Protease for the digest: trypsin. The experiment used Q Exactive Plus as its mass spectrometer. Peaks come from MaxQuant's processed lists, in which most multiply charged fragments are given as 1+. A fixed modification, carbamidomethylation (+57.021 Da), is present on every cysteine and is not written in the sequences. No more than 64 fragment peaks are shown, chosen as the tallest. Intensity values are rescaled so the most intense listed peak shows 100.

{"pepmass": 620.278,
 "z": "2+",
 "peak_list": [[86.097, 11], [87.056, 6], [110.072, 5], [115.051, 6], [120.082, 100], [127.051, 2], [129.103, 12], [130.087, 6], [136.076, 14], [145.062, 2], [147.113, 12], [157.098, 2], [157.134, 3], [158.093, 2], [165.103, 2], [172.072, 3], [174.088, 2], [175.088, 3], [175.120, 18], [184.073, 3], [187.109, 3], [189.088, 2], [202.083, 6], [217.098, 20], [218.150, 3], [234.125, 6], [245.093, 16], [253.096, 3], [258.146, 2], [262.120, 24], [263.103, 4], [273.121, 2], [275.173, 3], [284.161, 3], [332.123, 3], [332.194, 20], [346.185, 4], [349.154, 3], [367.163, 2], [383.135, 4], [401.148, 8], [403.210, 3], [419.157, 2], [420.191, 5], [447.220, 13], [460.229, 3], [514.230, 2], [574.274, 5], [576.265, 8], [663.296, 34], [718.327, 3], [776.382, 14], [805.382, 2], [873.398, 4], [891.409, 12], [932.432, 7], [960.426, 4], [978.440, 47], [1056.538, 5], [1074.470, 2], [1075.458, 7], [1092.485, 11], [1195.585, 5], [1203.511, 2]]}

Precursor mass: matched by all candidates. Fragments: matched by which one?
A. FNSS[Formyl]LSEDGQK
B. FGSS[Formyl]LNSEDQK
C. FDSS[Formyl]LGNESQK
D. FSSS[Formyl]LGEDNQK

Answer: A
Counting the matched b and y ions gives 12 for A, 3 for B, 4 for C and 3 for D.

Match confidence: 0.90
Annotated peaks: imm(L/I) = 86.097, imm(N) = 87.056, imm(F) = 120.082, y1-H2O = 129.103, y1-NH3 = 130.087, y1 = 147.113, internal NS-CO = 174.088, internal NS-H2O = 184.073, internal NS = 202.083, a2 = 234.125, b2-NH3 = 245.093, y2-NH3 = 258.146, b2 = 262.120, y2 = 275.173, b3-NH3 = 332.123, y3 = 332.194, b3 = 349.154, y4 = 447.220, y5 = 576.265, y6 = 663.296, y7 = 776.382, y8-H2O = 873.398, y8 = 891.409, y9-H2O = 960.426, y9 = 978.440, y10-H2O = 1074.470, y10-NH3 = 1075.458, y10 = 1092.485